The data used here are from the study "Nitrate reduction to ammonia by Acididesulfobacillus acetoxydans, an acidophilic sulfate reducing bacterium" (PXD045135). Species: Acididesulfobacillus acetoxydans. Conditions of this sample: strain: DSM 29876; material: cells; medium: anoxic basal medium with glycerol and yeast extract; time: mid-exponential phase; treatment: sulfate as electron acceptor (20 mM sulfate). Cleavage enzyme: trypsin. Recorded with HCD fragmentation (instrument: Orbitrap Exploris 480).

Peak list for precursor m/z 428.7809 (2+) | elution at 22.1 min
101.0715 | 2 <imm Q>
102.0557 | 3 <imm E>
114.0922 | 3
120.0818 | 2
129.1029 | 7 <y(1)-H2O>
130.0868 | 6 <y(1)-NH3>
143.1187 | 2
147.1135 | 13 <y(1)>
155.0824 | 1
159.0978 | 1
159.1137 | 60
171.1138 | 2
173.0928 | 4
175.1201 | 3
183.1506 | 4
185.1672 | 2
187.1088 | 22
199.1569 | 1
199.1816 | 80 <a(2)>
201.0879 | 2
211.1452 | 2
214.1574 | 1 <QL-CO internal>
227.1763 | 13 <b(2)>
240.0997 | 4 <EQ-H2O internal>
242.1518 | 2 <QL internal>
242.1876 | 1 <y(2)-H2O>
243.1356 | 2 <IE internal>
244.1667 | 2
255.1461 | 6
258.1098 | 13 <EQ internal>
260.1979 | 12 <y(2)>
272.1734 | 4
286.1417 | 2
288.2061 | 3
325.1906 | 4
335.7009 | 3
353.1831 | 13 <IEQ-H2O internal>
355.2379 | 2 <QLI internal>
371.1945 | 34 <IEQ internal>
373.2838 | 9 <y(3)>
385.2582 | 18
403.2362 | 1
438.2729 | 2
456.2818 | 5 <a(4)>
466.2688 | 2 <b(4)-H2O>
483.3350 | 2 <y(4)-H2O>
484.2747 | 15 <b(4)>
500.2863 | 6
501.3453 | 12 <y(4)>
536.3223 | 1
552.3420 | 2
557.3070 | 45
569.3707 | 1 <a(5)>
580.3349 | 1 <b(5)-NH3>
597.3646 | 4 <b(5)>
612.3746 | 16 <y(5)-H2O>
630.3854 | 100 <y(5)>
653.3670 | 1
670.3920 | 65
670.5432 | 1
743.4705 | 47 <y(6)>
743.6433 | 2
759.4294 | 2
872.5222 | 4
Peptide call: LIEQLIK, high, 99%
Monoisotopic mass: 855.5430 Da
Precursor error: +5.0 ppm
Matched intensity: 60%
Bonds covered: 6 of 6
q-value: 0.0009
Protein: ATP-dependent RNA helicase CshA (DEACI_0370, A0A8S0Y3W4)
Location: 360-366
Protein's organism: Acididesulfobacillus acetoxydans
Measured neutral mass: 855.547 Da
Residues the ladder does not order: none